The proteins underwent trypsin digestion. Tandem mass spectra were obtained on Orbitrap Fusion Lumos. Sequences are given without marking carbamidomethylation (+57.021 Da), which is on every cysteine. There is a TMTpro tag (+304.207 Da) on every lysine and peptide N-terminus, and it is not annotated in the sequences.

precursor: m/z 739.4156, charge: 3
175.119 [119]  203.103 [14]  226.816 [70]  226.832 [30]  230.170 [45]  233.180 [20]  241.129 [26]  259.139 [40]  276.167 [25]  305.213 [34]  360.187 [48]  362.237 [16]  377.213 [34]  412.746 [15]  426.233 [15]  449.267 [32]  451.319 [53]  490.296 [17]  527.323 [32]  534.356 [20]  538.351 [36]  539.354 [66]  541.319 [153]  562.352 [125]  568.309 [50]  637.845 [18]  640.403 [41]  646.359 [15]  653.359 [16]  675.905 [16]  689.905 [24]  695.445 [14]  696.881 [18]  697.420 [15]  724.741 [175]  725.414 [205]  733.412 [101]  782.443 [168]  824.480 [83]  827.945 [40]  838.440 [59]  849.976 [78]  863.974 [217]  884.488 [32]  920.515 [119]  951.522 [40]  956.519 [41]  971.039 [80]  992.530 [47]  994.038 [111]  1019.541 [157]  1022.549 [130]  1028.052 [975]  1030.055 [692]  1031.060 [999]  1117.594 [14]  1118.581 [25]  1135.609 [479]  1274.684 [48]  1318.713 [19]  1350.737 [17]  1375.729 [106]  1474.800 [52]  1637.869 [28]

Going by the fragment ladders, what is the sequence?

The precursor ion (m/z 739.4156, charge 3+) has a neutral mass of 2215.225 Da.

y fragments, read from the C-terminus, starting with one water and one proton (19.018):
y1 175.119: +156.101 = R
y2 276.167: +101.048 = T
y3 377.213: +101.046 = T
y4 490.296: +113.083 = L/I
y5 653.359: +163.063 = Y
y7 838.440: +185.081 = possibly A + N, or G + Q
y8 951.522: +113.082 = L/I
y10 1135.609: +184.087 = possibly P + S
Whole peptide (MH+) minus the last y ion: 1080.62 = residues left unassigned

Starting from a proton (1.007), the b series reads from the N-terminus:
b1 362.237: +361.230 = G with the terminal +304.21
b2 449.267: +87.030 = S
b3 562.352: +113.085 = L/I
b4 725.414: +163.062 = Y
b5 824.480: +99.066 = V

b 824.480 plus y 1135.609 differs from the neutral mass plus two protons by 257.15 = possibly R + T

So far the sequence reads GSLYV<257.15><184.087>L<185.081>YLTTR, with masses in place of the unread parts. Any L could be I.

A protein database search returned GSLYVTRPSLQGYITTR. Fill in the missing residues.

- TR: calculated 257.149, observed 257.15
- PS: calculated 184.085, observed 184.087
- QG: calculated 185.080, observed 185.081
Whole peptide: calculated 2215.229 Da, measured 2215.225.

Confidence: firm, 99%
Ions assigned: 1135.609: y10, 863.974: b13^2, 725.414: b4, 782.443: b12^2, 541.319: b7^2, 562.352: b3, 175.119: y1, 920.515: b14^2, 1375.729: y12-17, 733.412: p-18^3, 824.480: b5, 971.039: b15^2, 838.440: y7, 1474.800: y13-17, 568.309: y10^2, 360.187: y3-17, 1274.684: y11-17, 951.522: y8, 259.139: y2-17, 827.945: y14^2, 377.213: y3, 305.213: intact tag, 884.488: y15^2, 449.267: b2, 1637.869: y14-17, 1118.581: y10-17, 276.167: y2, 689.905: b10^2, 534.356: a3, 696.881: y12^2, 637.845: y11-17^2, 490.296: y4, 362.237: b1, 653.359: y5, 697.420: a4, 646.359: y11^2, 426.233: int PSLQ, 203.103: int TT, 1117.594: y10-18